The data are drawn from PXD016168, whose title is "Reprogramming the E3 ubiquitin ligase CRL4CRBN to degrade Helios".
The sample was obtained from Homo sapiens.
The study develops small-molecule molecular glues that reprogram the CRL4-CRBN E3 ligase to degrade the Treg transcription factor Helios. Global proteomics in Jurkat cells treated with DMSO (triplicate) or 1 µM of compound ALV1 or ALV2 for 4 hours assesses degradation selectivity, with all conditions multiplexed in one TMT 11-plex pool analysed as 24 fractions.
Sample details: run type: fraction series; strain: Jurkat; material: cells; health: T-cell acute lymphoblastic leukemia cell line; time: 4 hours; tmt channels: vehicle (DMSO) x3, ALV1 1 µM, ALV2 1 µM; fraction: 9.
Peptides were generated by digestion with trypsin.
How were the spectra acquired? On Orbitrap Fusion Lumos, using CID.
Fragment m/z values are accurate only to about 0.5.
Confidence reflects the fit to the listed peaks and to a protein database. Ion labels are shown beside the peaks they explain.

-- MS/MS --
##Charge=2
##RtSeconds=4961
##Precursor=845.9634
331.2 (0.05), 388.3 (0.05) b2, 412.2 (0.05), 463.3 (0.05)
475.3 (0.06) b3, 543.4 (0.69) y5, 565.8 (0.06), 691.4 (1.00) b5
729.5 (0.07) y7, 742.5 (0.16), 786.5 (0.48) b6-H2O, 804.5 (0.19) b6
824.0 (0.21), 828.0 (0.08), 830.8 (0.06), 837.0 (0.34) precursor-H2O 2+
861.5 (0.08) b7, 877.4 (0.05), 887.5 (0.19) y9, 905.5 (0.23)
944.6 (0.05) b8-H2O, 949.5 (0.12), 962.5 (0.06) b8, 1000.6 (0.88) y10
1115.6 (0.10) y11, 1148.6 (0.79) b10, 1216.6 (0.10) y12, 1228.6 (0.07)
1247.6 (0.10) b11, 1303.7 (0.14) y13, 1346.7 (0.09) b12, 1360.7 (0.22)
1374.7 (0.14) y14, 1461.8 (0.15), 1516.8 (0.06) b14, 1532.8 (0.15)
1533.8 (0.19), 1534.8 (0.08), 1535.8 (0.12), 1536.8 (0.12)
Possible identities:
  [TMT6plex]-SASTDLGTADVVLGR: confident, 99%
Mods: a TMT 6/10/11-plex tag on the N-terminus
Chemical formula: C68[13C]4H124N19[15N]O26
Matched intensity: 72%
Protein: R3H domain-containing protein 2 (R3HDM2, Q9Y2K5)
Residues: 853-867
Measured neutral mass: 1689.912 Da